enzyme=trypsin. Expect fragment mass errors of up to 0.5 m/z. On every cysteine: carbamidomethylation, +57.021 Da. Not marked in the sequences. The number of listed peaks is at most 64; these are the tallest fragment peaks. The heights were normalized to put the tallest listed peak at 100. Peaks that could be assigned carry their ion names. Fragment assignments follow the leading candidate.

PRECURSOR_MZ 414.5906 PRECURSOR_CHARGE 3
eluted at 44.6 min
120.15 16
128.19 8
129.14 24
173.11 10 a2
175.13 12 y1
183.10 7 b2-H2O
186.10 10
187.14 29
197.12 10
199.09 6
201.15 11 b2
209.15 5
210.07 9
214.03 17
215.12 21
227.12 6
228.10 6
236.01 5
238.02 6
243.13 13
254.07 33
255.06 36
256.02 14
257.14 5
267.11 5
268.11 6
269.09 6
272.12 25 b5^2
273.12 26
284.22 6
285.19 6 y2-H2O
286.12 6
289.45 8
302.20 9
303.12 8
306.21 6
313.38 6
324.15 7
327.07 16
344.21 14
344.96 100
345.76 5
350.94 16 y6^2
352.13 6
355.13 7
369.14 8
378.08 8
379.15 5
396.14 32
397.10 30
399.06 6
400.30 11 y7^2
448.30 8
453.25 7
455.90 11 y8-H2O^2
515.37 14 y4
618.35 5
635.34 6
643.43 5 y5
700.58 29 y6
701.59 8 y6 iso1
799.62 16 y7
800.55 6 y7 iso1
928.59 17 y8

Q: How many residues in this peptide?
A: 11 residues long.

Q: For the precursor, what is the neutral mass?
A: Taking the proton mass 1.00728 off the m/z and then multiplying by 3 gives 1240.750 Da.

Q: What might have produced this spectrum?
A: VTLEVGKVIQR
Match confidence: almost certain

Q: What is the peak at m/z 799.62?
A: mz=799.62; ion=y7; description=the last 7 residues (VGKVIQR), charge 1+

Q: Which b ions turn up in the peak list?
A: b2 and b5.

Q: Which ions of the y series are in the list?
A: y1, y4, y5, y6, y7 and y8.